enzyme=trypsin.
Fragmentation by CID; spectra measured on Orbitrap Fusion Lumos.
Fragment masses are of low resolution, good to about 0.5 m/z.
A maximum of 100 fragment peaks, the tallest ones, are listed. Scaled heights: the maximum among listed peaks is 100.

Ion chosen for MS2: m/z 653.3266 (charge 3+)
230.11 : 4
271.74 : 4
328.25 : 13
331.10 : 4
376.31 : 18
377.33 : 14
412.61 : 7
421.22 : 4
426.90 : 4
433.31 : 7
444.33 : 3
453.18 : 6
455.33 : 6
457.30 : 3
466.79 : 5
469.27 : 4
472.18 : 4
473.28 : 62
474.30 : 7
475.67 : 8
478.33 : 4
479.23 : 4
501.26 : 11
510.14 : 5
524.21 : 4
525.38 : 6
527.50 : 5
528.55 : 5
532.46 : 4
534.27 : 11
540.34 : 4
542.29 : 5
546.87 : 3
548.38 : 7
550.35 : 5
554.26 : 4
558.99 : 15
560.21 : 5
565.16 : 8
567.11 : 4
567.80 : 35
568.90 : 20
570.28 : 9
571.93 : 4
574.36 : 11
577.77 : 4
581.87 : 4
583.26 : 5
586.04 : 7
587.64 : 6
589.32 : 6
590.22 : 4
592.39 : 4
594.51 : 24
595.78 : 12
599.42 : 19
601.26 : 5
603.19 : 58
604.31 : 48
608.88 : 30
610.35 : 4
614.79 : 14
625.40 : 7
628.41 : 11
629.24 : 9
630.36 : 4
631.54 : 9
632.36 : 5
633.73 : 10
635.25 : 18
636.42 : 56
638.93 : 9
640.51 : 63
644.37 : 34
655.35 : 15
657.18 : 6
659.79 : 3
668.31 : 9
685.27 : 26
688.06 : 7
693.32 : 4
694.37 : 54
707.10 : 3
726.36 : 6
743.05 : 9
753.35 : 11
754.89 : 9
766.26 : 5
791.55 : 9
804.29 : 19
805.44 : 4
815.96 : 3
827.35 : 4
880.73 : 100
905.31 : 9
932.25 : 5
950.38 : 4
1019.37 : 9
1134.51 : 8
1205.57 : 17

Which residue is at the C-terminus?
Lysine, K.

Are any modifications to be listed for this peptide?
Yes (a TMT 6/10/11-plex tag on the N-terminus, phosphorylation on S11 and a TMT 6/10/11-plex tag on K13).

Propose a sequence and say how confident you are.
[TMT6plex]-PQSDFTNDALS[Phospho]PK[TMT6plex]
Match confidence: 99%
Other candidates: none found

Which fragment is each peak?
y4-H3PO4^2+ = 328.25; y1 = 376.31; y6-H3PO4^2+ = 421.22; b6^2+ = 453.18; y2 = 473.28; y2 iso1 = 474.30; y7-H3PO4^2+ = 478.33; b7-H2O^2+ = 501.26; b8-H2O^2+ = 558.99; b8^2+ = 567.80; y8^2+ = 577.77; b9-H2O^2+ = 594.51; b9^2+ = 603.19; y4-H3PO4 = 655.35; b11-H3PO4^2+ = 694.37; y5-H3PO4 = 726.36; b12-H3PO4^2+ = 743.05; y4 = 753.35; b5 = 804.29; b5 iso1 = 805.44; b6 = 905.31; b7 = 1019.37; b8 = 1134.51; b9 = 1205.57

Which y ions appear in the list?
y1, y2, y4 and y8.